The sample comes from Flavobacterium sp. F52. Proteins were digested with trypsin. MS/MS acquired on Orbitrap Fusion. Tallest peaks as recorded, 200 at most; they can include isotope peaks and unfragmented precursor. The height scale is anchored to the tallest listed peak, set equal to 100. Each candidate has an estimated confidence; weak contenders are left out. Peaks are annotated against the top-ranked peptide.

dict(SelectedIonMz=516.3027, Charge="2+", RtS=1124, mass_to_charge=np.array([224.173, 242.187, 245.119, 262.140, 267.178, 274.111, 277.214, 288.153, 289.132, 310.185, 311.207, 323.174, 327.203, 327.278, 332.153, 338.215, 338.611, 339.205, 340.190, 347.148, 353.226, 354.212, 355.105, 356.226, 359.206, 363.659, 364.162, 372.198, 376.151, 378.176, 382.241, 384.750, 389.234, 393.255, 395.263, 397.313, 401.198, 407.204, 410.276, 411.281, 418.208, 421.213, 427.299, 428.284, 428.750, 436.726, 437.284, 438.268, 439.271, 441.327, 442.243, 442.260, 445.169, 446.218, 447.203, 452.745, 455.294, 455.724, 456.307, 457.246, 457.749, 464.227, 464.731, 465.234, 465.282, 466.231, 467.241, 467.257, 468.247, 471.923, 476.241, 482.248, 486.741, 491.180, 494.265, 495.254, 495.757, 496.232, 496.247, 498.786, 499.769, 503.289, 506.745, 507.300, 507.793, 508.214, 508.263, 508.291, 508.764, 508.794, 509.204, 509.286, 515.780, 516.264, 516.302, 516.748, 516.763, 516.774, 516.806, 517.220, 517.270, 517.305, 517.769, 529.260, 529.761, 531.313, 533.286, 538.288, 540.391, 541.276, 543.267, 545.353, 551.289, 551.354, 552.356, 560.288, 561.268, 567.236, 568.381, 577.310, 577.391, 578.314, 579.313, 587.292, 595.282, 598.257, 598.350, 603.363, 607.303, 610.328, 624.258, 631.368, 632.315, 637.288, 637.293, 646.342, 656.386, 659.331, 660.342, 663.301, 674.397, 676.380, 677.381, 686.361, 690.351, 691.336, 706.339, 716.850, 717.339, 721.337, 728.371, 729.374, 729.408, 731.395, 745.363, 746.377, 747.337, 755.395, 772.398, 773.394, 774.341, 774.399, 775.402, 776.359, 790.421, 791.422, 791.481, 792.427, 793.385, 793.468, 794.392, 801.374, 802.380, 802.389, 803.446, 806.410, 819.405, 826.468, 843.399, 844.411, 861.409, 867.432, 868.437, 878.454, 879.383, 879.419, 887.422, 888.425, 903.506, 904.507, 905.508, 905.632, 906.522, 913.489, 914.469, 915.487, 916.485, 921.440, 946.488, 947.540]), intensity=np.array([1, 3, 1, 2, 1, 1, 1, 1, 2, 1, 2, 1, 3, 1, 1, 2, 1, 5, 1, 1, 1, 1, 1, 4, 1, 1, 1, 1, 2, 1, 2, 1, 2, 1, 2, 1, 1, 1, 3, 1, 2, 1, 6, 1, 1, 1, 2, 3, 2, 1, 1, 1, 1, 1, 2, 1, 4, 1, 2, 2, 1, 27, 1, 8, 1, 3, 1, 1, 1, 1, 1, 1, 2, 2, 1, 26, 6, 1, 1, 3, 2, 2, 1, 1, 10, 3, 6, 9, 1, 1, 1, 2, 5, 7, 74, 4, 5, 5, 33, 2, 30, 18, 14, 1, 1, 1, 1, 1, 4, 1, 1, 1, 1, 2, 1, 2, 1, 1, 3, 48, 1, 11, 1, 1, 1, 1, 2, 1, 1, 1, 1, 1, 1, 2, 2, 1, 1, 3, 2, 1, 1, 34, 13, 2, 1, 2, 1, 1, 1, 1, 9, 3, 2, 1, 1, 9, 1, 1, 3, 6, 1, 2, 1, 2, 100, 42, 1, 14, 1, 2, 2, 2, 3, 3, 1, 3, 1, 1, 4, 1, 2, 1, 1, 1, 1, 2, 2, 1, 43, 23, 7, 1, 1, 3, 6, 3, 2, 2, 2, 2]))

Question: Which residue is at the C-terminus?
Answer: Residue: arginine (R).

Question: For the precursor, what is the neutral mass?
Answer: By the relation M = (m/z − 1.00728) × 2, M is 1030.591 Da.

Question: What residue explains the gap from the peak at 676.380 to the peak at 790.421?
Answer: Here the gap is 114.041, a match for asparagine (N) with its residue mass of 114.043.

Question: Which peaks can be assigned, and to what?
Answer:
m/z 224.173: b2-H2O+
m/z 242.187: b2+
m/z 289.132: y2-NH3+
m/z 327.203: internal LNV
m/z 338.215: b3-H2O+
m/z 339.205: b3-NH3+
m/z 356.226: b3+
m/z 407.204: y3+
m/z 427.299: a4+
m/z 437.284: b4-H2O+
m/z 438.268: b4-NH3+
m/z 439.271: b4-NH3+ M+1
m/z 446.218: y4-H2O+
m/z 447.203: y4-NH3+
m/z 455.294: b4+
m/z 464.227: y4+
m/z 465.234: y4+ M+1
m/z 507.300: parent-H2O++
m/z 507.793: parent-NH3++
m/z 508.291: parent-NH3++ M+1
m/z 508.794: parent-NH3++ M+2
m/z 516.302: parent++
m/z 551.354: b5-NH3+
m/z 560.288: y5-NH3+
m/z 568.381: b5+
m/z 577.310: y5+
m/z 578.314: y5+ M+1
m/z 579.313: y5+ M+2
m/z 676.380: y6+
m/z 677.381: y6+ M+1
m/z 773.394: y7-NH3+
m/z 774.399: y7-NH3+ M+1
m/z 775.402: y7-NH3+ M+2
m/z 790.421: y7+
m/z 791.422: y7+ M+1
m/z 792.427: y7+ M+2
m/z 903.506: y8+
m/z 904.507: y8+ M+1
m/z 905.508: y8+ M+2

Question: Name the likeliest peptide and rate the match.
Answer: KLNVIGTMR (0.99)

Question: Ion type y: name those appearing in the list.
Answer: y3, y4, y5, y6, y7 and y8.

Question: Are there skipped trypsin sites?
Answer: 1 in total, after K1.

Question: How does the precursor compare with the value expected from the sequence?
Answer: The computed m/z is 516.3051; the error is therefore -4.7 ppm.